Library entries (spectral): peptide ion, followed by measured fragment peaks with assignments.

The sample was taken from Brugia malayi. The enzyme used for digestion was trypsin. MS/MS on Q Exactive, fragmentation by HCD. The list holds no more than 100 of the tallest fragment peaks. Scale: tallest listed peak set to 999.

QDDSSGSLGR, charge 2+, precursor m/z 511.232
(101.071 124) a1
(102.055 60)
(104.053 63)
(110.072 169)
(111.056 54)
(112.087 152) R-NH3 immonium
(113.071 79)
(115.051 55)
(115.087 147)
(116.071 131)
(120.081 68)
(124.076 126)
(126.092 68)
(128.071 51)
(128.107 70)
(129.066 86)
(129.102 588)
(130.050 53)
(130.086 171)
(131.082 999)
(136.076 170)
(139.050 59)
(143.082 81)
(145.061 67)
(147.076 55)
(147.113 174)
(154.098 74)
(155.081 117)
(157.061 224)
(158.092 256) y1-NH3
(159.076 685)
(160.097 61)
(165.102 56)
(171.077 72)
(172.108 81)
(173.092 62)
(173.129 783)
(175.071 171)
(175.119 454) y1
(177.123 72)
(181.061 248)
(183.113 52)
(185.056 64)
(185.092 96)
(189.123 54)
(193.097 52)
(195.076 54)
(197.092 296)
(198.087 248)
(199.071 99)
(199.108 54)
(201.123 234)
(203.066 81)
(209.092 50)
(209.103 83)
(211.108 51)
(212.139 53)
(214.082 62)
(215.114 156) y2-NH3
(216.098 65) a2
(226.082 179) b2-H2O
(227.066 219) b2-NH3
(228.134 141)
(230.114 121)
(230.150 88)
(232.140 250) y2
(240.134 62)
(244.093 73) b2
(244.165 51)
(254.149 76)
(262.122 111)
(264.155 56)
(274.122 66)
(278.153 58)
(294.148 61)
(328.197 50) y3-NH3
(341.109 98) b3-H2O
(342.093 117) b3-NH3
(345.224 141) y3
(361.171 70)
(378.198 158)
(428.251 60)
(429.125 86) b4-NH3
(429.253 60)
(432.257 156) y4
(446.260 53)
(447.262 59)
(489.278 589) y5
(491.282 160)
(502.225 675) prec-H2O++
(576.310 503) y6
(578.314 302)
(631.338 52)
(647.347 123)
(649.351 526)
(663.341 272) y7
(778.368 223) y8
(805.418 94)
(807.420 280)
(893.396 78) y9
Conf.: very high, 99%

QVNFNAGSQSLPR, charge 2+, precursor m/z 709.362
(101.071 235) a1
(102.055 34)
(110.071 172)
(110.097 33)
(112.087 62) R-NH3 immonium
(113.071 37)
(115.086 91)
(116.071 60)
(120.081 617) F immonium
(127.050 39)
(129.066 132) int AG
(129.102 158)
(130.065 62)
(130.086 49)
(133.043 49)
(136.075 100)
(138.091 271)
(140.081 94)
(143.117 42)
(147.113 59)
(155.081 39)
(155.117 167)
(158.092 158) y1-NH3
(167.081 37)
(167.092 37)
(169.060 38)
(169.097 42)
(169.133 64)
(171.076 48)
(171.112 49)
(173.128 65) int SL-CO
(175.087 32)
(175.119 277) y1
(181.060 42)
(182.128 628)
(183.112 999) int SL-H2O
(183.149 40)
(185.092 37)
(186.087 78) int NA
(187.071 45)
(195.076 32)
(195.112 35)
(198.087 120) int SQ-H2O
(199.071 49)
(200.139 538) a2
(201.123 61) int SL
(210.123 216) b2-H2O
(211.107 217) b2-NH3
(212.139 55)
(213.086 46)
(214.118 50) int VN
(216.097 52) int SQ
(217.097 72)
(223.108 37)
(226.082 39)
(228.134 260) b2
(230.150 38)
(234.123 172) int NF-CO
(234.143 42)
(242.113 38)
(243.108 39) int NAG
(245.091 106)
(255.144 308) y2-NH3
(262.118 241) int NF
(272.171 586) y2
(273.119 33) int GSQ
(280.128 88)
(285.119 56) int SQS-H2O
(295.103 41)
(303.129 44) int SQS
(324.166 135) b3-H2O
(325.150 301) b3-NH3
(342.141 41)
(342.177 80) b3
(359.133 35)
(376.161 55) int NFN
(385.255 87) y3
(444.223 91)
(447.198 36) int NFNA
(471.234 73) b4-H2O
(472.217 95) b4-NH3
(472.287 132) y4
(569.232 36)
(586.261 43) b5-NH3
(600.344 98) y5
(657.301 117) b6-NH3
(687.375 110) y6
(691.842 70)
(700.356 588) prec-H2O++
(744.333 36)
(744.398 515) y7
(815.435 450) y8
(912.453 85) y9-NH3
(929.390 37)
(929.478 424) y9
(1076.548 219) y10
(1129.522 32) b11-NH3
(1173.567 48) y11-NH3
(1190.589 462) y11
(1300.612 42)
Conf.: very high, 99%

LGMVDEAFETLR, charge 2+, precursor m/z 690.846
(101.071 44)
(102.055 78) E immonium
(104.053 165) M immonium
(110.071 112)
(112.087 27) R-NH3 immonium
(113.071 42)
(116.071 25)
(120.081 308) F immonium
(127.050 26)
(127.086 29)
(129.066 64)
(129.102 93)
(130.065 59)
(130.086 67)
(133.043 72)
(136.075 338)
(141.066 31)
(141.102 64)
(143.118 55) a2
(147.112 88)
(155.081 34)
(155.117 70)
(157.133 36)
(158.092 25) y1-NH3
(159.091 57)
(166.086 30)
(167.081 25)
(169.096 33)
(171.076 38)
(171.112 60) b2
(173.128 41)
(175.119 92) y1
(181.060 27)
(181.097 29)
(183.112 95)
(183.149 61)
(185.092 33)
(185.128 28)
(185.164 54)
(187.096 26)
(187.107 43)
(187.143 52)
(193.097 24)
(197.128 53)
(197.164 48)
(198.087 47)
(200.139 278)
(201.123 73)
(203.120 51)
(204.134 32)
(213.086 27)
(213.159 27)
(215.091 91)
(215.101 26)
(215.138 33)
(217.081 27)
(223.107 28)
(227.102 31)
(228.134 129)
(233.128 27)
(233.164 25)
(237.159 25)
(240.133 25)
(242.150 28)
(243.133 45)
(244.092 28)
(245.076 50)
(247.107 25)
(257.131 35)
(263.138 75)
(272.069 33)
(272.175 43)
(277.117 32)
(279.133 999)
(282.180 43)
(290.079 41)
(302.153 56) b3
(316.113 32)
(339.202 50)
(341.217 37)
(389.249 39) y3
(493.240 26)
(518.293 29) y4
(520.280 36)
(614.326 25)
(637.806 61)
(642.321 53)
(665.359 47) y5
(717.352 58)
(736.394 60) y6
(788.393 89)
(865.442 84) y7
(902.432 62)
(980.467 144) y8
(985.473 108)
(1003.476 57)
(1039.554 136)
(1079.533 53) y9
(1084.547 90)
(1152.631 33)
Conf.: very high, 99%

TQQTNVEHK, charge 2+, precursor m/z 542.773
(101.071 198) Q immonium
(102.055 38) E immonium
(110.071 999) H immonium
(112.076 27)
(112.087 27)
(113.071 32)
(115.087 29)
(119.082 946)
(127.087 30)
(128.082 29)
(129.066 120)
(129.102 218) y1-H2O
(130.086 164) y1-NH3
(140.070 95)
(141.066 26)
(147.113 178) y1
(150.055 37)
(156.077 216)
(158.092 30)
(167.081 66)
(168.066 31)
(169.061 67)
(169.097 26)
(175.119 74)
(176.081 54)
(178.050 93)
(184.108 56)
(185.092 72)
(186.087 31)
(186.123 55) int NV-CO
(194.092 57)
(195.076 391)
(202.118 62) a2
(212.103 202) b2-H2O
(213.087 112) b2-NH3
(214.119 32) int NV
(216.098 121) int TN
(221.103 172)
(230.113 603) b2
(239.113 65) int EH-CO
(240.097 75)
(248.150 65)
(249.098 230) int EH-H2O
(249.134 30)
(250.082 31)
(255.145 42)
(264.097 27)
(266.161 280) y2-H2O
(267.108 160) int EH
(270.145 32)
(280.093 28)
(283.103 56)
(284.171 340) y2
(285.119 32)
(305.124 29)
(309.119 50)
(315.167 36) int TNV
(323.134 24)
(326.147 59) int QTN-H2O
(327.129 67)
(329.193 41)
(340.161 36) b3-H2O
(341.145 42) b3-NH3
(344.156 29) int QTN
(358.172 52) b3
(364.187 28) y6++
(366.177 51) int VEH
(381.175 26)
(395.204 113) y3-H2O
(398.202 68)
(413.214 119) y3
(419.214 35) y7-H2O++
(419.708 37) y7-NH3++
(426.196 73)
(474.729 29)
(483.244 49) y8-H2O++
(483.737 51) y8-NH3++
(503.740 38)
(507.244 25)
(507.736 38)
(512.281 88) y4
(516.249 76)
(516.749 86)
(533.767 76) prec-H2O++
(536.246 29)
(553.272 38)
(554.254 65)
(581.266 29)
(609.298 25) y5-NH3
(626.325 96) y5
(692.301 38)
(709.324 39)
(727.373 242) y6
(819.405 31)
(820.395 44)
(837.421 152) y7-H2O
(838.407 237) y7-NH3
(855.431 431) y7
(938.430 37) b8
(966.462 29) y8-NH3
Conf.: very high, 99%

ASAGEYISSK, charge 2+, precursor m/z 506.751
(101.071 90) int AG-CO
(102.055 202) E immonium
(104.053 46)
(110.071 165)
(112.075 35)
(113.071 201)
(114.055 44)
(115.086 70)
(116.070 35)
(119.049 32)
(120.080 98)
(124.039 32)
(126.091 35)
(127.086 45)
(128.070 40)
(129.065 233) int AG
(129.102 408) y1-H2O
(130.049 42)
(130.086 292) y1-NH3
(131.081 702) a2
(133.043 29)
(136.075 999) Y immonium
(141.065 226) b2-H2O
(141.101 28)
(143.081 38)
(143.117 44)
(147.076 51)
(147.112 350) y1
(152.070 40)
(155.081 50)
(156.076 30)
(158.092 43)
(159.076 565) b2
(167.081 140)
(167.092 35)
(169.060 32) int GE-H2O
(169.096 37)
(169.133 35)
(170.044 37)
(171.076 48)
(173.128 68) int IS-CO
(175.118 138)
(177.122 32)
(181.060 64)
(181.097 32)
(183.112 34) int IS-H2O
(185.091 42)
(186.123 34)
(187.070 225) int GE
(189.086 29)
(195.076 29)
(197.128 43)
(198.087 35) int SAG-H2O
(198.123 29)
(201.086 34)
(201.123 82) int IS
(212.102 187) b3-H2O
(213.086 36)
(215.138 40)
(216.097 80) int SAG
(216.133 72) y2-H2O
(225.097 116)
(230.112 41) b3
(234.144 248) y2
(237.122 31)
(240.133 42)
(241.081 47)
(247.106 78)
(249.159 207) int YI-CO
(258.107 192) int AGE
(265.117 100) int EY-CO
(268.128 39)
(269.123 35) b4-H2O
(270.144 29)
(277.154 69) int YI
(293.112 95) int EY
(303.165 53) y3-H2O
(303.201 50)
(304.160 66)
(321.175 546) y3
(327.129 37)
(339.139 42)
(345.138 34) int SAGE
(350.133 156) int GEY
(364.186 29) int YIS
(416.248 38) y4-H2O
(421.170 59) int AGEY
(427.714 67) y8++
(434.259 176) y4
(438.207 36)
(469.275 35)
(497.743 66) prec-H2O++
(597.322 255) y5
(693.337 66)
(726.365 109) y6
(779.329 46)
(783.385 589) y7
(854.422 459) y8
(941.455 76) y9
(951.435 37)
Conf.: very high, 99%